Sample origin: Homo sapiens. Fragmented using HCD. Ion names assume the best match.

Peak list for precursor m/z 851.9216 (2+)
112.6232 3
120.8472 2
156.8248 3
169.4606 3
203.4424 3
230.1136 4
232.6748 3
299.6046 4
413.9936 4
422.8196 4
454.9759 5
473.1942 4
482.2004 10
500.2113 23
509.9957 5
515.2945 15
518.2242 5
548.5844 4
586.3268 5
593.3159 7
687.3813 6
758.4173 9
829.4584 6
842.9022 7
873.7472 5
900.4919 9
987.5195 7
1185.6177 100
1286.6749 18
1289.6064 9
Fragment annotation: 515.2945 y5+ | 586.3268 y6+ +A | 687.3813 y7+ +T | 758.4173 y8+ +A | 829.4584 y9+ +A | 900.4919 y10+ +A | 987.5195 y11+ +S | 1185.6177 y13+ +PT | 593.3159 y13++ | 1286.6749 y14+ +T | 518.2242 b7+ | 500.2113 b7-H2O+ | 230.1136 GAT internal
Sequence: GGSSGATPTSAAATAPSGVR (strong, 90%)
Modified residues: none
Molecular formula: C68H115N23O28
Precursor mass error: +0.3 ppm
Intensity explained: 73%
From protein: Tubulinyl-Tyr carboxypeptidase 1 (VASH1, Q7L8A9)
Species: Homo sapiens
Order taken from the database: G1-A6, P8-T9, P16-R20